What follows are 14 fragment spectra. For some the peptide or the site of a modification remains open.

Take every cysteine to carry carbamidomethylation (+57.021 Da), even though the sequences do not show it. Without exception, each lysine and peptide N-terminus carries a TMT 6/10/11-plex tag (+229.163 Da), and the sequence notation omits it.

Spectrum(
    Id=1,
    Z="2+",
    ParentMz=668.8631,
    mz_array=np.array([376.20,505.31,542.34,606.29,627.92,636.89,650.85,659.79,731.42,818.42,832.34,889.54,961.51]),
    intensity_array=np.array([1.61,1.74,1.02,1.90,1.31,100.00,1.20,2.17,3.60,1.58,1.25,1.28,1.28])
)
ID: no reliable match
Neutral mass: 1335.712 Da

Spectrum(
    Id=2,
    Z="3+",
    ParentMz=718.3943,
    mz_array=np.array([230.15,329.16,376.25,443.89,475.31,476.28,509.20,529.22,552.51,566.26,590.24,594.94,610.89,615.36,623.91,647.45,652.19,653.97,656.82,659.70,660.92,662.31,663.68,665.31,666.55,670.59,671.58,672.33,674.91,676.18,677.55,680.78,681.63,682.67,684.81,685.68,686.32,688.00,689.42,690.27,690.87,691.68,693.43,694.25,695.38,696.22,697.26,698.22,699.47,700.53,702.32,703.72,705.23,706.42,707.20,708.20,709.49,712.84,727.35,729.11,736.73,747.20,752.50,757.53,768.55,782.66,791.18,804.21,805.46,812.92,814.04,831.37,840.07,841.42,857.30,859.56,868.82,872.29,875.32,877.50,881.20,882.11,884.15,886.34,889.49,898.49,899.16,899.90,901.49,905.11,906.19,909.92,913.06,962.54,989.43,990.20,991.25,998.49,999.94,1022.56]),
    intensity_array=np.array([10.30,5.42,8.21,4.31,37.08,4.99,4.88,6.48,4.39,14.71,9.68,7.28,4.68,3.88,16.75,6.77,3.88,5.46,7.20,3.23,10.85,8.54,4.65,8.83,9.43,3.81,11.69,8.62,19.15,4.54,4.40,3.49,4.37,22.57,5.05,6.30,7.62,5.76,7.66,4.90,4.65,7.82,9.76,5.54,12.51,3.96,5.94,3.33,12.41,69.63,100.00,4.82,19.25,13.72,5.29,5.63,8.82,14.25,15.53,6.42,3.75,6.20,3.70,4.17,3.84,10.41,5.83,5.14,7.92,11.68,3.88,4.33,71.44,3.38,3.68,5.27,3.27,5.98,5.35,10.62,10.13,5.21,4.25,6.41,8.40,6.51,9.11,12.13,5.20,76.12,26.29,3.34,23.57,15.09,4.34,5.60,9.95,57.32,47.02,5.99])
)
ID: VAEKMNGCSGADVK
Match probability: 99%
Elemental formula: C82[13C]12H160N21[15N]3O28S2
Theoretical neutral mass: 2152.1589 Da
Precursor error: +1.0 ppm
Protein match: 26S proteasome regulatory subunit 8 homolog (RPT6, Q01939)
Neutral mass: 2152.161 Da
Fragment ions: 376.25 = y1, 475.31 = y2, 590.24 = y3, 805.46 = y6, 1022.56 = y8, 812.92 = y11^2, 877.50 = y12^2, 913.06 = y13^2, 329.16 = b1, 529.22 = b3, 566.26 = b6^2, 674.91 = b8^2, 782.66 = b11^2, 840.07 = b12^2, 889.49 = b13^2, 709.49 = b9-18^2, 476.28 = y2 iso1

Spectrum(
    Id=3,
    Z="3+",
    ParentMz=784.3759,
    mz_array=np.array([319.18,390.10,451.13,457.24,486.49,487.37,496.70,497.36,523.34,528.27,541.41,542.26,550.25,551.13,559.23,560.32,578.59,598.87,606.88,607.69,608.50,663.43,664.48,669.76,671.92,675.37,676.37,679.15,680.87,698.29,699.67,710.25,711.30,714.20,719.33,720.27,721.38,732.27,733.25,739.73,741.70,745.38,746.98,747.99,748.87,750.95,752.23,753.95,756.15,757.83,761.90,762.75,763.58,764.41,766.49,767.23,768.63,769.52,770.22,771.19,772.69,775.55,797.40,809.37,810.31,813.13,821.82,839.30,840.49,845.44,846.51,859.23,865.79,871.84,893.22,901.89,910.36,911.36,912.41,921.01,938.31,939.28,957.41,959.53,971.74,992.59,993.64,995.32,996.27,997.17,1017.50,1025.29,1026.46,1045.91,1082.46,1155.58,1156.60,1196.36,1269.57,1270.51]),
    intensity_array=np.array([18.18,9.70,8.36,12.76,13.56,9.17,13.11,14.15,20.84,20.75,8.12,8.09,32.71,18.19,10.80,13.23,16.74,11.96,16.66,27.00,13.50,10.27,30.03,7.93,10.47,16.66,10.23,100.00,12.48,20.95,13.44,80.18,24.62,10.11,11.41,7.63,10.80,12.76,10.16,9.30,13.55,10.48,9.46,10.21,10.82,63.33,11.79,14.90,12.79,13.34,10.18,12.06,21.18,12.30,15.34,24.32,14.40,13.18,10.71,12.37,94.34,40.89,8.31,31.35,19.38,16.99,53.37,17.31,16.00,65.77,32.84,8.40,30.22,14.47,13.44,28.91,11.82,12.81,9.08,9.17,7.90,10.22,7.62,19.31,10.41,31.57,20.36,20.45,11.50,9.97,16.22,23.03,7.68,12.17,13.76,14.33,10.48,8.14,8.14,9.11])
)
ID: NIAFGIFYNSGEVCCAGSR
Match probability: 99%
Elemental formula: C99[13C]4H156N27[15N]O31S2
Theoretical neutral mass: 2350.1037 Da
Precursor error: +0.9 ppm
Protein match: Aldehyde dehydrogenase 5, mitochondrial (ALD5, P40047)
Neutral mass: 2350.106 Da
Fragment ions: 319.18 = y3, 390.10 = y4, 550.25 = y5, 710.25 = y6, 809.37 = y7, 938.31 = y8, 995.32 = y9, 1082.46 = y10, 1196.36 = y11, 598.87 = y11^2, 753.95 = y13^2, 457.24 = b2, 528.27 = b3, 675.37 = b4, 845.44 = b6, 992.59 = b7, 1155.58 = b8, 1269.57 = b9, 679.15 = b10^2, 821.82 = b13^2, 669.76 = b10-18^2, 711.30 = y6 iso1, 846.51 = b6 iso1, 993.64 = b7 iso1, 996.27 = y9 iso1, 1156.60 = b8 iso1

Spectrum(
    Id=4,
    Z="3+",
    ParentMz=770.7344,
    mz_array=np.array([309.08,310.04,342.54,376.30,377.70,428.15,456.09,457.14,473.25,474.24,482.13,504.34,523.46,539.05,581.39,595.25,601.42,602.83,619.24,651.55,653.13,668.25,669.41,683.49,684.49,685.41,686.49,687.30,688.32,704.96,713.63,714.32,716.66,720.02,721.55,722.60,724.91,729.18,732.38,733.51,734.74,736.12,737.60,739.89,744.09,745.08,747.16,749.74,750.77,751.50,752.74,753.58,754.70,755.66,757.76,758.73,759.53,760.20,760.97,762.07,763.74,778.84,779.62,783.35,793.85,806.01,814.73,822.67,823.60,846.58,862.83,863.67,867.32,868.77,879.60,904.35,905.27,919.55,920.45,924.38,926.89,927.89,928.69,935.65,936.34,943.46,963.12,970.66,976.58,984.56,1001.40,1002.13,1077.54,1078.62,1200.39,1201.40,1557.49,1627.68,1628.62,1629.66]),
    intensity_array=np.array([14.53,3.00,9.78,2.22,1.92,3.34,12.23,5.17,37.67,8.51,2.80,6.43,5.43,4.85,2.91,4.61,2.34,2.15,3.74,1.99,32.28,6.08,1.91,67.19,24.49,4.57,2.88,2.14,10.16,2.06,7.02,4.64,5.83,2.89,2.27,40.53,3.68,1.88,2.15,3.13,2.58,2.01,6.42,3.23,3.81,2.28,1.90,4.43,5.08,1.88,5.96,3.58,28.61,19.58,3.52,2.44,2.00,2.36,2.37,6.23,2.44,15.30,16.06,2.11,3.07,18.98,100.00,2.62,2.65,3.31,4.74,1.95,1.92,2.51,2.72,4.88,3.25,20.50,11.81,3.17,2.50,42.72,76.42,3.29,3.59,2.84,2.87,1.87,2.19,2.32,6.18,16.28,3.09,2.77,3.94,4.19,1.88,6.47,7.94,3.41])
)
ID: MGSYDCTGVNELAPIPK
Match probability: 99%
Elemental formula: C95[13C]8H166N22[15N]2O31S2
Theoretical neutral mass: 2309.1801 Da
Precursor error: +0.5 ppm
Protein match: Ribonucleases P/MRP protein subunit POP1 (POP1, P41812)
Neutral mass: 2309.181 Da
Fragment ions: 376.30 = y1, 473.25 = y2, 683.49 = y4, 342.54 = y4^2, 754.70 = y5, 668.25 = b4, 783.35 = b5, 943.46 = b6, 1200.39 = b9, 722.60 = b11^2, 778.84 = b12^2, 1627.68 = b13, 814.73 = b13^2, 919.55 = b15^2, 474.24 = y2 iso1, 669.41 = b4 iso1, 1628.62 = b13 iso1

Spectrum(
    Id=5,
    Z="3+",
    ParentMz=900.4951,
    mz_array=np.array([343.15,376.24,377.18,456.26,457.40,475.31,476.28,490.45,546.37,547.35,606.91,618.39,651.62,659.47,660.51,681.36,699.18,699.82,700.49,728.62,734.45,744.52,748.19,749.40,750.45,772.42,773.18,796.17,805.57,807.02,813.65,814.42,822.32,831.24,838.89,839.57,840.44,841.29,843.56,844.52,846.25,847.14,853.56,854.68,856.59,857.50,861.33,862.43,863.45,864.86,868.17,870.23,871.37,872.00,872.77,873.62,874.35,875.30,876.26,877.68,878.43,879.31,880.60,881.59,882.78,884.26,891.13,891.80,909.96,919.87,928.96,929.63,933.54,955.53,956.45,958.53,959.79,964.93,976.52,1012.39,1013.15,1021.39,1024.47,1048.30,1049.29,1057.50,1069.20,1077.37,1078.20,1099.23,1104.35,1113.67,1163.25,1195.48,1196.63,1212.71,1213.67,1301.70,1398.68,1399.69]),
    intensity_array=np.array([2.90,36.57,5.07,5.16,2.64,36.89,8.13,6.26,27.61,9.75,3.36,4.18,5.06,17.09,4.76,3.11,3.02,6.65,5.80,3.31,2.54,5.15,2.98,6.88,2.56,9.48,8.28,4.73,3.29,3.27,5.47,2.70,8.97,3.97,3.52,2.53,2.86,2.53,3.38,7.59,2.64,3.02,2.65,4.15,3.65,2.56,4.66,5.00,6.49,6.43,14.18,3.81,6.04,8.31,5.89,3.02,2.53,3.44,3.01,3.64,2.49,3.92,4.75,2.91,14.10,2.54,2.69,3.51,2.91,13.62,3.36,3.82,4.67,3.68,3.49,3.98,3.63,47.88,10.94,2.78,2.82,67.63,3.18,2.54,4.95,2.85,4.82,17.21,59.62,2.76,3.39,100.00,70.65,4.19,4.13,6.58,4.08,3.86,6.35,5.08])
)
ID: IIGADSDFFSNM[Oxidation]VVDALLAVK
Match probability: 99%
Elemental formula: C117[13C]8H201N25[15N]2O36S
Theoretical neutral mass: 2698.4657 Da
Precursor error: -0.8 ppm
Protein match: T-complex protein 1 subunit alpha (TCP1, P12612)
Neutral mass: 2698.463 Da
Fragment ions: 376.24 = y1, 475.31 = y2, 546.37 = y3, 659.47 = y4, 843.56 = y6, 958.53 = y7, 343.15 = b1, 456.26 = b2, 822.32 = b13^2, 964.93 = b16^2, 1021.39 = b17^2, 1077.37 = b18^2, 681.36 = b5-18, 919.87 = b15-18^2, 772.42 = b12^2 or y5, 377.18 = y1 iso1, 476.28 = y2 iso1, 547.35 = y3 iso1, 660.51 = y4 iso1

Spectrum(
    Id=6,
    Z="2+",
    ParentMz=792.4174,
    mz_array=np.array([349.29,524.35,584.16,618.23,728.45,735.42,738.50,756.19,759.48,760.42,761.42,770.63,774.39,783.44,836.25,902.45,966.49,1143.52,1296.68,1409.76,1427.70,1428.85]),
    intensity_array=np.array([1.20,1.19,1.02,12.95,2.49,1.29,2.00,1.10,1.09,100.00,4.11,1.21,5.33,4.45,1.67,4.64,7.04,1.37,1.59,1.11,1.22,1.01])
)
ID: unknown
Neutral mass: 1582.820 Da

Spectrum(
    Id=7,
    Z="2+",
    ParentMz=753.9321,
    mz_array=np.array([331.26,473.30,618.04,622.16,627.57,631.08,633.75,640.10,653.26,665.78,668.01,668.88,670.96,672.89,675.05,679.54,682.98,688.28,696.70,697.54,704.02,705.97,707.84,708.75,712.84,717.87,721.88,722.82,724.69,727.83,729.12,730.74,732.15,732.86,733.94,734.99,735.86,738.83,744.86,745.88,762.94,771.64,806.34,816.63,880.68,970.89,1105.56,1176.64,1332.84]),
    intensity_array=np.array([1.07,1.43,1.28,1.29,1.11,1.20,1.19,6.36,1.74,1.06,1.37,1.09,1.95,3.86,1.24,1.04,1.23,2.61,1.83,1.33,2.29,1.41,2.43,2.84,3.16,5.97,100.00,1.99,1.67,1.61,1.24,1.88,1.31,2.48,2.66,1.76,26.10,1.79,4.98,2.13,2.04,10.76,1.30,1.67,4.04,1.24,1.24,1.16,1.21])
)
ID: no peptide assigned
Neutral mass: 1505.850 Da

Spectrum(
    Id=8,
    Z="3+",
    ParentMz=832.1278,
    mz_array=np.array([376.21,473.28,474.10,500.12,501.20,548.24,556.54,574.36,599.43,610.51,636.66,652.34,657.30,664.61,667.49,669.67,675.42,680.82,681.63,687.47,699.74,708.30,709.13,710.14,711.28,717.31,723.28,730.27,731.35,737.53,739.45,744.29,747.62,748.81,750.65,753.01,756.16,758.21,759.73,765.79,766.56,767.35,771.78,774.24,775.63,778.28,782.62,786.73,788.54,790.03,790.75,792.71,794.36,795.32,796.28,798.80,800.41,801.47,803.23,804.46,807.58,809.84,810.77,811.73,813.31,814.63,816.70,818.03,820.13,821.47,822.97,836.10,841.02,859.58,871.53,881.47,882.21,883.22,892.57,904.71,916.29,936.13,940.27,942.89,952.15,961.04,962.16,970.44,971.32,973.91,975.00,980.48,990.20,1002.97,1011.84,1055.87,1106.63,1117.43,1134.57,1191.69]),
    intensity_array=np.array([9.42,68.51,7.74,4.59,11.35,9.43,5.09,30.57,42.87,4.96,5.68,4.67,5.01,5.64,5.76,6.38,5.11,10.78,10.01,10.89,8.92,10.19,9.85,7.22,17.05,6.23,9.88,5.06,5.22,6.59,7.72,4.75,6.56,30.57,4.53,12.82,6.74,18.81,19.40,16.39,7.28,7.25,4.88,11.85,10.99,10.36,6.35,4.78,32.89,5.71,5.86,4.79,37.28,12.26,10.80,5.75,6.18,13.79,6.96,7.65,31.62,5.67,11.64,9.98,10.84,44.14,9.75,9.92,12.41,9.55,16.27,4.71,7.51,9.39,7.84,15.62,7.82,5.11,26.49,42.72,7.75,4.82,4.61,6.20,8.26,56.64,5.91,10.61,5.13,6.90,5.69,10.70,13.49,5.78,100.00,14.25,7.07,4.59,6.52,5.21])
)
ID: unknown
Neutral mass: 2493.362 Da

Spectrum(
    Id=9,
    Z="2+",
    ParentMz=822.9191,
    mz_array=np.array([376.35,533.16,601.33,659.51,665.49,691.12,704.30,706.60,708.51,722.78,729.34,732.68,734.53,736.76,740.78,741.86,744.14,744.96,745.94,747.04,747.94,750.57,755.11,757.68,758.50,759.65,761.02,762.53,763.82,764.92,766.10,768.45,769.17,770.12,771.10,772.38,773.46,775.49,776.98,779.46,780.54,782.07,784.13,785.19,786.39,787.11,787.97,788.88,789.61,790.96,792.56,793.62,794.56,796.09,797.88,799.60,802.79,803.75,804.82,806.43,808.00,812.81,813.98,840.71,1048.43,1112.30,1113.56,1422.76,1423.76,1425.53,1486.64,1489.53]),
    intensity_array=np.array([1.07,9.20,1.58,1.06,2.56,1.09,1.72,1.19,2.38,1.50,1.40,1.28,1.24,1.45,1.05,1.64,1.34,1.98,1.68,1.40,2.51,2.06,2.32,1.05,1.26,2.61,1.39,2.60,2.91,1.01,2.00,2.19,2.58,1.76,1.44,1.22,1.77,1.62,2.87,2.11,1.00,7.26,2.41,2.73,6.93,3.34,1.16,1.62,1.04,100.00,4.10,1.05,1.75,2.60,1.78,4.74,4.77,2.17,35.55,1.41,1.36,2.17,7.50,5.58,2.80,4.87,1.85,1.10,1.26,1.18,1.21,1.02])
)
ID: not identified
Neutral mass: 1643.824 Da

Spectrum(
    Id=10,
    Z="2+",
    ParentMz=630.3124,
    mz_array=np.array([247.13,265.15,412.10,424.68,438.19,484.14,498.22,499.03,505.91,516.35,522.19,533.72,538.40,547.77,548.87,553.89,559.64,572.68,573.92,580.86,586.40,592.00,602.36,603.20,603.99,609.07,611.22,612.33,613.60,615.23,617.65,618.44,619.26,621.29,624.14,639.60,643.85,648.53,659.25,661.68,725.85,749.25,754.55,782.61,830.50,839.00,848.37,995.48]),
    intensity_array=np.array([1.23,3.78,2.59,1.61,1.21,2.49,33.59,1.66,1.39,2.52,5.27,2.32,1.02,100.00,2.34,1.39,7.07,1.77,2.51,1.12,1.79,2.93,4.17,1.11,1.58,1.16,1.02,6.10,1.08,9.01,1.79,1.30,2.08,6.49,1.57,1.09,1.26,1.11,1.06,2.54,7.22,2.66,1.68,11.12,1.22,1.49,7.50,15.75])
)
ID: no peptide assigned
Neutral mass: 1258.610 Da

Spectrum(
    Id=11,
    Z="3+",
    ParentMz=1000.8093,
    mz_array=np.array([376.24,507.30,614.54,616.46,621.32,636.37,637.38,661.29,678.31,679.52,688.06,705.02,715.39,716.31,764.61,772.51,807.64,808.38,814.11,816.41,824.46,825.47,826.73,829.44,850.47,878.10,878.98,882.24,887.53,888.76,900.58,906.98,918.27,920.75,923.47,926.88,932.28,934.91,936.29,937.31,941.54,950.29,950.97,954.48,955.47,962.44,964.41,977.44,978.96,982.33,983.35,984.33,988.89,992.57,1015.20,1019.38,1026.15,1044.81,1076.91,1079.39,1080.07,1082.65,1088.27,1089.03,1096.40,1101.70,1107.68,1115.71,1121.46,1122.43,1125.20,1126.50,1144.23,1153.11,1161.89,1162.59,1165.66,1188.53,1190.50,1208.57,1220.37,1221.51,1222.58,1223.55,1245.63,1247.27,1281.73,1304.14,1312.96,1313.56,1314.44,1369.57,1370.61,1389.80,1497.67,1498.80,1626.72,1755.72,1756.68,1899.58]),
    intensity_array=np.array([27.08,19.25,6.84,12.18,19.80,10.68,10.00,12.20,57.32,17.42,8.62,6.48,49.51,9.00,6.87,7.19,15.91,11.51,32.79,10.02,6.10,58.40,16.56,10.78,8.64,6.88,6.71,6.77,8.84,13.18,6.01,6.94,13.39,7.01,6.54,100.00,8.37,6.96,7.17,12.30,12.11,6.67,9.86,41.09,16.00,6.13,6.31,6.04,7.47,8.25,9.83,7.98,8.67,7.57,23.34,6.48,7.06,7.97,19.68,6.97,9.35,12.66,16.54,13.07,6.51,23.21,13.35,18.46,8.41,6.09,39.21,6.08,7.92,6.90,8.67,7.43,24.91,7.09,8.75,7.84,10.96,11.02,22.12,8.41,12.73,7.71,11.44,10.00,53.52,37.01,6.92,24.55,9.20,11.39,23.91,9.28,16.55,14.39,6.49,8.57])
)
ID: ICIVGGYDDFQEEGSFEFGNMK
Match probability: 99%
Elemental formula: C128[13C]8H200N28[15N]2O42S2
Theoretical neutral mass: 2999.4087 Da
Precursor error: -0.9 ppm
Protein match: Fatty acid synthase subunit alpha (FAS2, P19097)
Neutral mass: 2999.406 Da
Fragment ions: 376.24 = y1, 507.30 = y2, 621.32 = y3, 678.31 = y4, 825.47 = y5, 954.48 = y6, 1188.53 = y8, 1245.63 = y9, 688.06 = y10^2, 816.41 = y12^2, 616.46 = b3, 715.39 = b4, 772.51 = b5, 829.44 = b6, 992.57 = b7, 1107.68 = b8, 1222.58 = b9, 1369.57 = b10, 1497.67 = b11, 1626.72 = b12, 814.11 = b12^2, 1755.72 = b13, 906.98 = b14^2, 1161.89 = b18^2, 1190.50 = b19^2, 1312.96 = b21^2, 661.29 = y4-17, 808.38 = y5-17, 941.54 = b15-18^2, 1153.11 = b18-18^2, 1304.14 = b21-18^2, 716.31 = b4 iso1, 955.47 = y6 iso1, 1223.55 = b9 iso1, 1370.61 = b10 iso1, 1498.80 = b11 iso1, 1756.68 = b13 iso1

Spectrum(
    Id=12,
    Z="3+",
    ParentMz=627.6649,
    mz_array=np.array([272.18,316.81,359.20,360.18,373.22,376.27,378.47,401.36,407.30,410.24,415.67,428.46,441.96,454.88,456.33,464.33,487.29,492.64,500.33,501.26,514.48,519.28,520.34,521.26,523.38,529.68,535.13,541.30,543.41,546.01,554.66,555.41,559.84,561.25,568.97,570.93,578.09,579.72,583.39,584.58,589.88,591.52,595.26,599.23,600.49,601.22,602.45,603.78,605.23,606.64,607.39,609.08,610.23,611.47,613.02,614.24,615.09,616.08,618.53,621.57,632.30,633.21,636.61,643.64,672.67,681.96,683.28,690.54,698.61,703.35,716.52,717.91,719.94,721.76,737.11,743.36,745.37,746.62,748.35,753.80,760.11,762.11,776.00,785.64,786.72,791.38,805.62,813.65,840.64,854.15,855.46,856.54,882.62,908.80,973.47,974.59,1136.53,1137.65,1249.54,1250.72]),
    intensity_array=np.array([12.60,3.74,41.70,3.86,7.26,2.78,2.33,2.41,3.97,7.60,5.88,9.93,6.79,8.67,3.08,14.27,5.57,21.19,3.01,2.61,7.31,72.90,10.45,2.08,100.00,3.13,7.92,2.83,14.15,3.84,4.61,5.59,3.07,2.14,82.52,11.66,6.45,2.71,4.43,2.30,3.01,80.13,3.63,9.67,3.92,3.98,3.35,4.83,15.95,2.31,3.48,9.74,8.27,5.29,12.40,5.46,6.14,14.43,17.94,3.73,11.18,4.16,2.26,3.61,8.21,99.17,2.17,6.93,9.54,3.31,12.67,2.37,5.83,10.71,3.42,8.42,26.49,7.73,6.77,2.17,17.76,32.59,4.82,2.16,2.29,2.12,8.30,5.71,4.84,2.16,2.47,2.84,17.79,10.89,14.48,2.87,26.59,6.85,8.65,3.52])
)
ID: IIIEDCYLLCSPR
Match probability: 99%
Elemental formula: C80[13C]4H138N19[15N]O24S2
Theoretical neutral mass: 1879.9739 Da
Precursor error: -0.5 ppm
Protein match: Intermembrane lipid transfer protein VPS13 (VPS13, Q07878)
Neutral mass: 1879.973 Da
Fragment ions: 272.18 = y2, 359.20 = y3, 519.28 = y4, 632.30 = y5, 745.37 = y6, 373.22 = y6^2, 454.88 = y7^2, 456.33 = b2, 973.47 = b6, 487.29 = b6^2, 1136.53 = b7, 568.97 = b7^2, 1249.54 = b8, 681.96 = b9^2, 762.11 = b10^2, 805.62 = b11^2, 360.18 = y3 iso1, 520.34 = y4 iso1, 633.21 = y5 iso1, 974.59 = b6 iso1, 1137.65 = b7 iso1, 1250.72 = b8 iso1

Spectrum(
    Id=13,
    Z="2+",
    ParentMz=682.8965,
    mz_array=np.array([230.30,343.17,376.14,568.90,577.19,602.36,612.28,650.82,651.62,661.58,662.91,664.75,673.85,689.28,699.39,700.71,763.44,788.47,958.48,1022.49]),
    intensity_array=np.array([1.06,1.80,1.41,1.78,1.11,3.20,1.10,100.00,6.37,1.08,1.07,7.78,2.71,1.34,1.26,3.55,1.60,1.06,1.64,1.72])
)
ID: none found
Neutral mass: 1363.778 Da

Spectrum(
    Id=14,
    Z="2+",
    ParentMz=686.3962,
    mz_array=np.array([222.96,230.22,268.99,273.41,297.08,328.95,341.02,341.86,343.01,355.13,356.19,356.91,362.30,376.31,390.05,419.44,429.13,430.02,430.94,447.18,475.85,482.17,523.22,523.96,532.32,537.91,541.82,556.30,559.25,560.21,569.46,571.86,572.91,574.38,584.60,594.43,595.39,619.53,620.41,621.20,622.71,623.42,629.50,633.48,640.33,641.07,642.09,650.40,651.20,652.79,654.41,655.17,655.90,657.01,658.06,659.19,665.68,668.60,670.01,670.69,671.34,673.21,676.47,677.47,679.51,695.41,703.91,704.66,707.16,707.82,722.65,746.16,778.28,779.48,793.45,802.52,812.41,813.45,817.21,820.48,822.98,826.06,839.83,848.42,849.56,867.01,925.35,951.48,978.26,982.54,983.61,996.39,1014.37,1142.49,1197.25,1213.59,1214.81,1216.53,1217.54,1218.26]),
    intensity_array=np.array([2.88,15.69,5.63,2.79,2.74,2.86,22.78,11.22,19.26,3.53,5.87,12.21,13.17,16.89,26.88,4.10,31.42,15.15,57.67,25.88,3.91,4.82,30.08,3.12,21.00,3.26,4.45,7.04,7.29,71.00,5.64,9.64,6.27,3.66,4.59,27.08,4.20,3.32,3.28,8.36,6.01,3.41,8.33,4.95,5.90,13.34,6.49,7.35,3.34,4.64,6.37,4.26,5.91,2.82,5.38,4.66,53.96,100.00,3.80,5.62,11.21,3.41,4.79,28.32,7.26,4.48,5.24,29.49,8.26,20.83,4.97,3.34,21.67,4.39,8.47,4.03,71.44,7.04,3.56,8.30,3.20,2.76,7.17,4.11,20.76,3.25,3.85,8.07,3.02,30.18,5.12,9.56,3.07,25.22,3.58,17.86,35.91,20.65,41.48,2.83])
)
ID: CGIFAAFK
Match probability: 99%
Elemental formula: C59[13C]8H104N12[15N]2O14S
Theoretical neutral mass: 1370.7786 Da
Precursor error: -0.6 ppm
Protein match: Asparagine synthetase [glutamine-hydrolyzing] 2 (ASN2, P49090)
Neutral mass: 1370.778 Da
Fragment ions: 376.31 = y1, 523.22 = y2, 594.43 = y3, 665.68 = y4, 812.41 = y5, 982.54 = y7, 390.05 = b1, 447.18 = b2, 560.21 = b3, 707.16 = b4, 778.28 = b5, 849.56 = b6, 996.39 = b7, 429.13 = b2-18, 362.30 = a1, 532.32 = a3, 677.47 = precursor-18^2, 595.39 = y3 iso1, 813.45 = y5 iso1, 983.61 = y7 iso1

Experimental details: The sample material stems from Saccharomyces cerevisiae. The fragment scans are low resolution (about ±0.5 m/z).